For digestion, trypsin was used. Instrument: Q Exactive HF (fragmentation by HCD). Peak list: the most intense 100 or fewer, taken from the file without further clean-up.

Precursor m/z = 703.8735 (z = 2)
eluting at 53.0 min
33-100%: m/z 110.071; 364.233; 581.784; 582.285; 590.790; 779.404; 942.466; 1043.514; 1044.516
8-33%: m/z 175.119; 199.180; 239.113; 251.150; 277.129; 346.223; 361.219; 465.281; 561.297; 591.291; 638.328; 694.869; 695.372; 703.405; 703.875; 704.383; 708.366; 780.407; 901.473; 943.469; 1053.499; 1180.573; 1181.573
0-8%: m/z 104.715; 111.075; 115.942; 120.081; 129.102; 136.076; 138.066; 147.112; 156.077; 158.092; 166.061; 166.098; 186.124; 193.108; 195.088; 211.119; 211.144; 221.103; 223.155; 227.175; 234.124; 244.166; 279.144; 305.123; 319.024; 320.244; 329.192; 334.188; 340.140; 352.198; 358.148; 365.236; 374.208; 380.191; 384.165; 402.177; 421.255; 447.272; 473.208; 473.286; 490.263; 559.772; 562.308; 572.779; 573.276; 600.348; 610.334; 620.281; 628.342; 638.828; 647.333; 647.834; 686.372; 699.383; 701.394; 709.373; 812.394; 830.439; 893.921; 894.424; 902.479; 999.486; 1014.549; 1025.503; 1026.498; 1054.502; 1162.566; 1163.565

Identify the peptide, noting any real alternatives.
- IIHTYAFAESVR, 0.99

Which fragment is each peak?
* 175.12 = y1
* 361.22 = y3
* 490.26 = y4
* 561.30 = y5
* 708.37 = y6
* 779.40 = y7
* 942.47 = y8
* 1043.51 = y9
* 1180.57 = y10
* 590.79 = y10++
* 647.33 = y11++
* 227.18 = b2
* 364.23 = b3
* 465.28 = b4
* 628.34 = b5
* 699.38 = b6
* 158.09 = y1-NH3
* 1025.50 = y9-H2O
* 1162.57 = y10-H2O
* 581.78 = y10-H2O++
* 638.33 = y11-H2O++
* 346.22 = b3-H2O
* 447.27 = b4-H2O
* 610.33 = b5-H2O
* 199.18 = a2
* 600.35 = a5
* 694.87 = precursor-H2O++
* 703.88 = precursor++
* 211.12 = internal-HT-CO
* 221.10 = internal-HT-H2O
* 223.16 = internal-IH-CO
* 239.11 = internal-HT
* 251.15 = internal-IH
* 334.19 = internal-IHT-H2O
* 352.20 = internal-IHT
* 384.17 = internal-HTY-H2O
* 402.18 = internal-HTY
* 110.07 = imm(H)
* 120.08 = imm(F)
* 136.08 = imm(Y)
* 111.08 = imm(H) isotope
* 365.24 = b3 isotope
* 582.29 = y10-H2O++ isotope
* 591.29 = y10++ isotope
* 638.83 = y11-H2O++ isotope
* 647.83 = y11++ isotope
* 695.37 = precursor-H2O++ isotope
* 704.38 = precursor++ isotope
* 709.37 = y6 isotope
* 780.41 = y7 isotope
* 943.47 = y8 isotope
* 1026.50 = y9-H2O isotope
* 1044.52 = y9 isotope
* 1163.57 = y10-H2O isotope
* 1181.57 = y10 isotope

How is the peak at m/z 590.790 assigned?
Ion y10++ is the peak at m/z 590.790: the last 10 residues (HTYAFAESVR), charge 2+.

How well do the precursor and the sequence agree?
Calculated m/z: 703.8750; error: -2.1 ppm.

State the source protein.
Peptidyl-prolyl cis-trans isomerase (PBR_1214, D8DZA2), residues 63 to 74.

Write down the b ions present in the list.
b2, b3, b4, b5 and b6.